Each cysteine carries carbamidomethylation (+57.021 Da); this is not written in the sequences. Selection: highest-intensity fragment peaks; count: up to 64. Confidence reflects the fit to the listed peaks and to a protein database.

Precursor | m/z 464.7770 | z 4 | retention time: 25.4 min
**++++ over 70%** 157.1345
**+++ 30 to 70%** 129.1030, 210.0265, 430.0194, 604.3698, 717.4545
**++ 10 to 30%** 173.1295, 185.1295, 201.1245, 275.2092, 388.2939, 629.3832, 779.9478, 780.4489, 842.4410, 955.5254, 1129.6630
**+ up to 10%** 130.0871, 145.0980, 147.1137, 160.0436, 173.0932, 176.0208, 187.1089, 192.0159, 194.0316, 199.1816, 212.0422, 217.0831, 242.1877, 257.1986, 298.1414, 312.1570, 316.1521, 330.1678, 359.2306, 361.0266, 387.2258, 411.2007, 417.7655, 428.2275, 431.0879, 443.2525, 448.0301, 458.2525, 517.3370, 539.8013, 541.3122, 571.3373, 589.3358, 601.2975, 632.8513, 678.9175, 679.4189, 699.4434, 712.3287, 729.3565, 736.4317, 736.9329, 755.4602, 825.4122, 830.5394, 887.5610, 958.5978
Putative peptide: AILSDVKGNAGLLSEIKK
ID confidence: 0.99
PTMs: none; Chemical formula: C82H146N22O26; Mass error: +0.6 ppm; Neutral mass: 1855.079 Da; Residues whose order the peaks leave open: A1-I2, G8-N9
Assignments:
ion	m/z
y1	147.1137
y2	275.2092
y3	388.2939
y4	517.3370
y5	604.3698
y6	717.4545
y6 2+	359.2306
y7	830.5394
y8	887.5610
y9	958.5978
y11	1129.6630
y12 2+	629.3832
y13 2+	678.9175
y14 2+	736.4317
y15 2+	779.9478
b2	185.1295
y1-H2O	129.1030
y1-NH3	130.0871
y2-H2O	257.1986
y6-H2O	699.4434
a2	157.1345
int LS-CO	173.1295
int LS	201.1245
int SE	217.0831
int IK	242.1877
int LSD-H2O	298.1414
int LSE-H2O	312.1570
int LSD	316.1521
int LSE	330.1678
int LLSE	443.2525
y13 2+ M+1	679.4189
y14 2+ M+1	736.9329
y15 2+ M+1	780.4489

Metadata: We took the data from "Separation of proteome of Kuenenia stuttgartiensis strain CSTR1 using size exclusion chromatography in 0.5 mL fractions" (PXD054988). Origin (species): Candidatus Kuenenia stuttgartensis. Sample conditions: run type: fraction series; strain: CSTR1; material: cell extract; extract: size exclusion fraction F18 (0.5 mL); fraction: F18. Proteins were subjected to digestion with trypsin. Recorded with HCD fragmentation (instrument: Orbitrap Fusion).